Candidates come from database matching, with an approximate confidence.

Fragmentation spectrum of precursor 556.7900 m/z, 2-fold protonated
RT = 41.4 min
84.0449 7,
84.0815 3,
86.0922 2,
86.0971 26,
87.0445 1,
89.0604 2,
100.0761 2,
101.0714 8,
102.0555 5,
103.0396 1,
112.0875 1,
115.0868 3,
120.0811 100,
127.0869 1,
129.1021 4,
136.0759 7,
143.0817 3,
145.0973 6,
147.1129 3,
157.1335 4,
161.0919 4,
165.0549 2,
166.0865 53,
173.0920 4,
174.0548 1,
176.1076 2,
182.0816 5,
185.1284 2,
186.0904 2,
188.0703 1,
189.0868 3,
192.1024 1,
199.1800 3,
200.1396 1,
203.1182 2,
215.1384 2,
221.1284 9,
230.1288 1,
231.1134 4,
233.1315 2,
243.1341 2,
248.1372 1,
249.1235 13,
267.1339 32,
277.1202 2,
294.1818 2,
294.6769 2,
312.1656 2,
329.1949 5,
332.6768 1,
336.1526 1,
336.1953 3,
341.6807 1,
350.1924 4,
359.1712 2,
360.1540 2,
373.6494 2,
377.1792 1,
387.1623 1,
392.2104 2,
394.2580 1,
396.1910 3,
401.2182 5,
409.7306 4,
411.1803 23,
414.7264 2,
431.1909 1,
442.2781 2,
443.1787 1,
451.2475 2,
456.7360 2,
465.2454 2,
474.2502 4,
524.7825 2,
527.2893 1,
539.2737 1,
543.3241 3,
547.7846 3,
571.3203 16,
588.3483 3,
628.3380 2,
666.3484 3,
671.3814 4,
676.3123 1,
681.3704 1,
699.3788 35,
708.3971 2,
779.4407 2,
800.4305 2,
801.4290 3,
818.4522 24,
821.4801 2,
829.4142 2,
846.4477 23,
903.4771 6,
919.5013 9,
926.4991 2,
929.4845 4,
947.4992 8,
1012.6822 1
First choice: ATRLEQFTF
Chance of being right: 0.99
Mass error: -0.7 ppm; Share of listed intensity explained: 71%; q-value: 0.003; Organism: Homo sapiens; Measured neutral mass: 1111.565 Da
Ions assigned:
F immonium 120.0811
y1 166.0865
b6 699.3788
y2 267.1339
L/I immonium 86.0971
a7 818.4522
b7 846.4477
b5 571.3203
y2-H2O 249.1235
a8 919.5013
b8 947.4992
Q immonium 101.0714
E-H2O immonium 84.0449
a2 145.0973
E immonium 102.0555
b3 329.1949
b6^2+ 350.1924
a6 671.3814
b8^2+ 474.2502
b2 173.0920
b8-H2O 929.4845
precursor-H2O^2+ 547.7846
a5 543.3241
y3-H2O 396.1910
internal-LE-CO 215.1384
internal-LE 243.1341
internal-QFT-H2O 359.1712
b4 442.2781
b8-H2O^2+ 465.2454
b3-NH3 312.1656
b7-H2O^2+ 414.7264
b7-NH3 829.4142
internal-RLEQ 527.2893
b6-H2O 681.3704
internal-QFT 377.1792
R-NH3 immonium 112.0875
b6-NH3^2+ 341.6807

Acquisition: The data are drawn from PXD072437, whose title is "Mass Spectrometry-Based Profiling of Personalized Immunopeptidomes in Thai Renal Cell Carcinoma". Biological source: Homo sapiens. Sample details: material: kidney tumour tissue; clinical group: renal cell carcinoma; extract: HLA class I immunopeptides (W6/32 immunoprecipitation); fraction: 5. Peptides analyzed as is, no protease digest. Acquisition was done on Q Exactive HF.